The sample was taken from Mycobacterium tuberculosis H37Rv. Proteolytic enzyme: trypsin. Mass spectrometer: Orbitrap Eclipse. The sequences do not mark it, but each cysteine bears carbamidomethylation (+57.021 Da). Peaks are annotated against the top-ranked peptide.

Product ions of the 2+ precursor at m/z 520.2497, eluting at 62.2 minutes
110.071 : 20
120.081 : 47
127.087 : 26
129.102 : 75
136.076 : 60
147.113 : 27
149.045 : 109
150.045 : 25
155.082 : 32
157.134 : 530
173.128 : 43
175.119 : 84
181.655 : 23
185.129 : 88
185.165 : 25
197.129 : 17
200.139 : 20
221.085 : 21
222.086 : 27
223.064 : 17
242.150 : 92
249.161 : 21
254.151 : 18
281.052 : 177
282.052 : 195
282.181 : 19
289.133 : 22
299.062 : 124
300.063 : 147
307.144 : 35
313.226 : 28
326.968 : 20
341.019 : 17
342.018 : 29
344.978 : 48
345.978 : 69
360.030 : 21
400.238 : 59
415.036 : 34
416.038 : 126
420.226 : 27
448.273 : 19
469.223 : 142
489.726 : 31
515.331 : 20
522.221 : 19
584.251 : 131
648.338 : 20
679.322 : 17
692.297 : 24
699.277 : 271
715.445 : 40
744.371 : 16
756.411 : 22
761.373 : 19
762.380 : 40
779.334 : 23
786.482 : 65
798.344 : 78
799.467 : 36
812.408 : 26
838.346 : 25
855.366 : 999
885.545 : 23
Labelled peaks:
m/z 175.119: y1
m/z 469.223: y3
m/z 584.251: y4
m/z 699.277: y5
m/z 798.344: y6
m/z 855.366: y7
m/z 185.129: b2
m/z 242.150: b3
m/z 289.133: y2-NH3
m/z 838.346: y7-NH3
m/z 157.134: a2
m/z 136.076: immonium Y
Top hit: AIGVDDYMR (confidence 99%)
Modifications: none | Monoisotopic mass: 1038.4804 Da | Precursor mass error: +4.2 ppm | Matched intensity: 53% | Species: Mycobacterium tuberculosis | Precursor neutral mass: 1038.485 Da | Stretches of unproven order: A1-I2, Y7-M8
Another precursor seems to contribute: GPVATVLVQR, 2+, precursor 520.32. Ions: b2 155.082, b3 254.151, y4 515.331, y6 715.445, y7 786.482